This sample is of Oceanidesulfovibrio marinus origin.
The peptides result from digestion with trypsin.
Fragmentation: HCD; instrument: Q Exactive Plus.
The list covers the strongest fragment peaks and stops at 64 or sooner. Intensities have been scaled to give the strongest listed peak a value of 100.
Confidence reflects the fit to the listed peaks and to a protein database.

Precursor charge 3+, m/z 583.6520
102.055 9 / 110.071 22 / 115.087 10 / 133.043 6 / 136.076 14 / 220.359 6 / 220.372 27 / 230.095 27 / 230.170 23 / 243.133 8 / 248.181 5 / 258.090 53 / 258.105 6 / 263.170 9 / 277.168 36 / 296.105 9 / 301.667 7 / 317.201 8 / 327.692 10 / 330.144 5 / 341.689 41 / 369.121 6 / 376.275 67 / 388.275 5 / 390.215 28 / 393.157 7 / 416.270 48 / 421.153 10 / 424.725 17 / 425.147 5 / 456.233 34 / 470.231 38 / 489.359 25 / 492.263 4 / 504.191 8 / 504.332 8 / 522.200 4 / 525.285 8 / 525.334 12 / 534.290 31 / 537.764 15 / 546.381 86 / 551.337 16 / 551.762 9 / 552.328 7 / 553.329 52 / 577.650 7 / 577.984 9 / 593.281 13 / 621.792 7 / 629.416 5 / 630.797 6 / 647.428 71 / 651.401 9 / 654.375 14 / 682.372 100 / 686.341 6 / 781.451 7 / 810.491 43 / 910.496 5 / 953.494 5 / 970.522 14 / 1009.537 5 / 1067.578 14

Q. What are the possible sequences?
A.
  (+229.16)-SVHEPC(+57.02)YTGLK(+229.16) (99%)

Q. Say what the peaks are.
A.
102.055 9 [E immonium] / 110.071 22 [H immonium] / 115.087 10 [?] / 133.043 6 [C(cam) immonium] / 136.076 14 [Y immonium] / 220.359 6 [?] / 220.372 27 [?] / 230.095 27 [PC(+57.02)-28 internal] / 230.170 23 [intact tag] / 243.133 8 [?] / 248.181 5 [?] / 258.090 53 [PC(+57.02) internal] / 258.105 6 [?] / 263.170 9 [?] / 277.168 36 [b3^2] / 296.105 9 [?] / 301.667 7 [?] / 317.201 8 [b1] / 327.692 10 [?] / 330.144 5 [?] / 341.689 41 [b4^2] / 369.121 6 [?] / 376.275 67 [y1] / 388.275 5 [a2] / 390.215 28 [b5^2] / 393.157 7 [?] / 416.270 48 [b2] / 421.153 10 [PC(+57.02)Y internal] / 424.725 17 [?] / 425.147 5 [C(+57.02)YT internal] / 456.233 34 [?] / 470.231 38 [b6^2] / 489.359 25 [y2] / 492.263 4 [?] / 504.191 8 [?] / 504.332 8 [?] / 522.200 4 [PC(+57.02)YT internal] / 525.285 8 [y7-18^2] / 525.334 12 [a3] / 534.290 31 [y7^2] / 537.764 15 [?] / 546.381 86 [y3] / 551.337 16 [?] / 551.762 9 [b7^2] / 552.328 7 [?] / 553.329 52 [b3] / 577.650 7 [parent-18^3] / 577.984 9 [parent-18^3+i] / 593.281 13 [b8-18^2] / 621.792 7 [b9-18^2] / 629.416 5 [y4-18] / 630.797 6 [b9^2] / 647.428 71 [y4] / 651.401 9 [?] / 654.375 14 [a4] / 682.372 100 [b4] / 686.341 6 [?] / 781.451 7 [?] / 810.491 43 [y5] / 910.496 5 [?] / 953.494 5 [y6-17] / 970.522 14 [y6] / 1009.537 5 [?] / 1067.578 14 [y7]

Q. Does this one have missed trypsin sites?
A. No missed sites.

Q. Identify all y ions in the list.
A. y1, y2, y3, y4, y5, y6 and y7.